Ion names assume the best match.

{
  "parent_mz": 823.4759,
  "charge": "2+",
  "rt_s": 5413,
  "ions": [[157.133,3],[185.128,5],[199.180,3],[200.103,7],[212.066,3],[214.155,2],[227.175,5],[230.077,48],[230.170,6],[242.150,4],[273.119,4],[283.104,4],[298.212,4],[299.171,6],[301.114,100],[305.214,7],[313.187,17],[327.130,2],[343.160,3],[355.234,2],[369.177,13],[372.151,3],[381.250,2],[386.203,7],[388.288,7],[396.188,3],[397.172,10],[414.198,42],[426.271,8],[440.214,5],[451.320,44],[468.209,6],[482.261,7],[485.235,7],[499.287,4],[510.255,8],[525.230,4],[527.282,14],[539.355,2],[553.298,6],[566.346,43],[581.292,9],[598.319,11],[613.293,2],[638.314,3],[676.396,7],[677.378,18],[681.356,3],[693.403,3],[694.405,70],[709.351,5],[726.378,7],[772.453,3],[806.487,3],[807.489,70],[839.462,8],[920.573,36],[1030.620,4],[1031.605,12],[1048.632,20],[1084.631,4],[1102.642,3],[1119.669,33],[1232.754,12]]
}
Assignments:
301.114 → b3
807.489 → y4
694.405 → y3
230.077 → b2
451.320 → y1
566.346 → y2
414.198 → b4
920.573 → y5
1119.669 → y7
1048.632 → y6
677.378 → y3-17
313.187 → internal-LAQ
527.282 → b5
1232.754 → y8
1031.605 → y6-17
598.319 → b6
397.172 → b4-17
581.292 → b6-17
839.462 → b8
510.255 → b5-17
426.271 → internal-LLAQ
200.103 → internal-AQ
386.203 → a4
305.214 → intact tag
726.378 → b7
676.396 → y3-18
299.171 → internal-NAL
709.351 → b7-17
227.175 → internal-LL
185.128 → internal-AL
1030.620 → y6-18
273.119 → a3
283.104 → b3-18
242.150 → internal-QL
499.287 → a5
298.212 → internal-ALL
396.188 → b4-18
199.180 → internal-LL-28
1102.642 → y7-17
212.066 → b2-18
157.133 → internal-AL-28
214.155 → internal-QL-28
355.234 → internal-QLI
Candidates:
* DNALLAQLIQDK(+304.21)	very high, 99%
Mods: a TMTpro tag on K12 | Chemical formula: C66[13C]7H125N17[15N]2O23 | Calculated mass: 1644.9371 Da | Precursor error: +0.1 ppm | Intensity explained: 89% | Bonds covered: 10 of 11 | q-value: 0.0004 | Protein: Syntaxin-binding protein 1 (Stxbp1, P61765) | Protein positions: 197-208 | Organism: Rattus norvegicus | Precursor neutral mass: 1644.937 Da

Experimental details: Species: Rattus norvegicus. Sample conditions: material: hippocampus; time: young adult (8 weeks old at start); tmt mix: ethanol gavage and water gavage rats; fraction: 23. Cleaved with trypsin. Measured on Q Exactive HF.